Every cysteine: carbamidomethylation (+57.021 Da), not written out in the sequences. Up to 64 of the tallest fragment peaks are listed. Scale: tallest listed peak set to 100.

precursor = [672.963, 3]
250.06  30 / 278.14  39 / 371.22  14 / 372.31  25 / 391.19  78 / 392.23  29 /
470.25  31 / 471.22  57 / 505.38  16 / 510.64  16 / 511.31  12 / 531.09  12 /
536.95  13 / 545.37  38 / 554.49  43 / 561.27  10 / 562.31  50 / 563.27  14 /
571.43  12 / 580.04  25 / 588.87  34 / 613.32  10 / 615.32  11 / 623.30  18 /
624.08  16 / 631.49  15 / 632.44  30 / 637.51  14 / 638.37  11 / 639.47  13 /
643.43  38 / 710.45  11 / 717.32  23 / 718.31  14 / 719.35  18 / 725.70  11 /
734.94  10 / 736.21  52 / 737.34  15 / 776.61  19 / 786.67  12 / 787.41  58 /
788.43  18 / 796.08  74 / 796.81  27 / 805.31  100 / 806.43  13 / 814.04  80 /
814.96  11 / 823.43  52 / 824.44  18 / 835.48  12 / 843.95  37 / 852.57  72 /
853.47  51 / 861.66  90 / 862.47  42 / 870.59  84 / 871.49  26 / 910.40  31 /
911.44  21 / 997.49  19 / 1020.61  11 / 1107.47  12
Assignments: 250.06: a2; 278.14: b2; 391.19: b3; 392.23: b3 isotope; 505.38: y4; 510.64: b9++; 545.37: b10-H2O++; 554.49: b10++; 562.31: y5; 563.27: y5 isotope; 588.87: b11-H2O++; 613.32: y12++; 632.44: b12-H2O++; 719.35: y7-NH3 or b14-H2O++; 734.94: y14++; 736.21: y7; 737.34: y7 isotope; 814.04: y16++; 823.43: y8; 824.44: y8 isotope; 870.59: y17++; 910.40: y9; 911.44: y9 isotope; 997.49: y10; 1107.47: b10
Peptide: NYLGTENNNSSSSSGTEQK [near certain, 99%]
Matched intensity: 44%
Bond coverage: 10 of 18
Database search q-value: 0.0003
Source protein: P146 adhesin like-protein, p97 paralog (p146, Q5ZZM3)
Residues: 983-1001
Protein's organism: Mesomycoplasma hyopneumoniae
Observed mass: 2015.867 Da
Order not fixed by the main ion series: N1-Y2, G4-T5, E6-N7, T16-K19

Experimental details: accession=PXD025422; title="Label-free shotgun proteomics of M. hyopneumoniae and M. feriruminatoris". The study covers Mesomycoplasma hyopneumoniae 232 and Mycoplasma feriruminatoris. Proteolysis: trypsin. The spectra come from LTQ Orbitrap Velos, and fragmentation was by CID. Fragment m/z values are accurate only to about 0.5.